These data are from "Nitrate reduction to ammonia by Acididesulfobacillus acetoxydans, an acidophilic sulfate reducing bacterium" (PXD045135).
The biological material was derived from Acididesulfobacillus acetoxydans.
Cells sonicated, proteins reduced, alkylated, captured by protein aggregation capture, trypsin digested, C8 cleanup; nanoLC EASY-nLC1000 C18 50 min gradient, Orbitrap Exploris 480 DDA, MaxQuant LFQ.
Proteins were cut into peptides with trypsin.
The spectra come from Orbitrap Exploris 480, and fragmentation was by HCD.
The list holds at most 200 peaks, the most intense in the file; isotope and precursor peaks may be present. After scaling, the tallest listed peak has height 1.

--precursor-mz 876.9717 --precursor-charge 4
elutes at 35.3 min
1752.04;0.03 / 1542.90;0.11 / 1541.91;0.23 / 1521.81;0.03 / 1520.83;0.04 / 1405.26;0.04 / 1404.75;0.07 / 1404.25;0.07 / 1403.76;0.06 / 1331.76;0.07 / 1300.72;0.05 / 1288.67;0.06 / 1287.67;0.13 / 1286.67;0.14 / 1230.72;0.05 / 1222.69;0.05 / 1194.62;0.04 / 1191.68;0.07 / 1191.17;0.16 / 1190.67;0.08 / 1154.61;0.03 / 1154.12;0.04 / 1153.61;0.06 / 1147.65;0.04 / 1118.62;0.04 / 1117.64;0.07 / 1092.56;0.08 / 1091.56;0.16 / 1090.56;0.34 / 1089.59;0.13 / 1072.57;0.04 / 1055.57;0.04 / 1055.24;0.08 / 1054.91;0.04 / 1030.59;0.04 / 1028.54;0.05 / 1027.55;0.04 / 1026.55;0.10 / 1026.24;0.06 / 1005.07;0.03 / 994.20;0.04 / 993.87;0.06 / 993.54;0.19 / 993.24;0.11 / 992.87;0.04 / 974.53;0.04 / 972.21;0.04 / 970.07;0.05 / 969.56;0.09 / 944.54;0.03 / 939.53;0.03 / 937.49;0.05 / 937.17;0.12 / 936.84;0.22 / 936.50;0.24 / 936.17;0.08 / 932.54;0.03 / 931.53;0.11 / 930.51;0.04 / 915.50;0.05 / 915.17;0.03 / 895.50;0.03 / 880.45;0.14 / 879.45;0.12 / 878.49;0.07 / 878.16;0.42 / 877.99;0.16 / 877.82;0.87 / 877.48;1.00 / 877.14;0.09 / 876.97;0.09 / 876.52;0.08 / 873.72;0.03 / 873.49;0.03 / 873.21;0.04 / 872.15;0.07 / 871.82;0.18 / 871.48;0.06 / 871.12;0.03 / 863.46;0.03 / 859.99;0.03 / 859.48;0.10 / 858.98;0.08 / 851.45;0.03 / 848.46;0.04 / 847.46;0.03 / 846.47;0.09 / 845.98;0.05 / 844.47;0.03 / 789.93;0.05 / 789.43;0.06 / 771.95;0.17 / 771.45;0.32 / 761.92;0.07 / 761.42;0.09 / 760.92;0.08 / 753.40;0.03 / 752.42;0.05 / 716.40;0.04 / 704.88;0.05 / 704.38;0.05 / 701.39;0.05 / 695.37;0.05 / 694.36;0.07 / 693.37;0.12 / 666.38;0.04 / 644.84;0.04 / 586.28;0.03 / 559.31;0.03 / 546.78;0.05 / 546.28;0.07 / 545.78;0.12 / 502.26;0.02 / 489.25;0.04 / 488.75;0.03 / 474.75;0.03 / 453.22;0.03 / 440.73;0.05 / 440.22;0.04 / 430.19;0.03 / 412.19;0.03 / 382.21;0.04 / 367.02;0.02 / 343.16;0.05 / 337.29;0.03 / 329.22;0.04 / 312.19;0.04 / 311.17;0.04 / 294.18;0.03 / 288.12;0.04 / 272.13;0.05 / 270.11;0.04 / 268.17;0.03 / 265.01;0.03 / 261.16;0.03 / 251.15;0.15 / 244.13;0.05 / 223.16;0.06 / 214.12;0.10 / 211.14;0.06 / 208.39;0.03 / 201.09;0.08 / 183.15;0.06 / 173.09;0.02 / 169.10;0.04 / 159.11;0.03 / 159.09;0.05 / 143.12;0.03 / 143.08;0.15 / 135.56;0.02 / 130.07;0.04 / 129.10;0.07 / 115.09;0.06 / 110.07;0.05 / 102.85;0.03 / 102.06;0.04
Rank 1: AAAESVGLPLYQHLGGVNAKELPVPMM(+15.99)NILNGGK
Conf.: about even
Not ruled out: AAAESVGLPLYQHLGGVNAKELPVPM(+15.99)MNILNGGK, about even
The site of the modification is ambiguous.
Protein match: Enolase (eno, A0A8S0W6A8)
Position in protein: 121-154
Taxon: Acididesulfobacillus acetoxydans
Assignments, taking the likeliest candidate:
m/z 261.16: y3
m/z 1090.56: y10
m/z 545.78: y10^2+
m/z 1286.67: y12
m/z 1403.76: y26^2+
m/z 936.17: y26^3+
m/z 992.87: y28^3+
m/z 1054.91: y30^3+
m/z 143.08: b2
m/z 214.12: b3
m/z 343.16: b4
m/z 430.19: b5
m/z 586.28: b7
m/z 1072.57: b11
m/z 129.10: y1-H2O
m/z 244.13: y3-NH3
m/z 1026.55: y10-CH4SO
m/z 412.19: b5-H2O
m/z 880.45: b18-H2O^2+
m/z 115.09: a2
m/z 876.97: precursor^4+
m/z 268.17: internal-GLP
m/z 270.11: internal-AES-H2O
m/z 272.13: internal-AAE
m/z 288.12: internal-AES
m/z 294.18: internal-PVP
m/z 102.06: imm(E)
m/z 110.07: imm(H)
m/z 546.28: y10^2+ isotope
m/z 546.78: y10^2+ 2nd isotope
m/z 936.50: y26^3+ isotope
m/z 936.84: y26^3+ 2nd isotope
m/z 937.17: y26^3+ 3rd isotope
m/z 1027.55: y10-CH4SO isotope
m/z 1091.56: y10 isotope
m/z 1092.56: y10 2nd isotope
m/z 1287.67: y12 isotope
m/z 1288.67: y12 2nd isotope
Probable second peptide in the scan: HLSNGLAWPIPITLSVSKEQAAGLK/3 at m/z 877.50, with b2 251.15, b7 693.37, y7 716.40, y9 931.53, b10 1089.59, y13 1331.76, y15 1541.91, y17 1752.04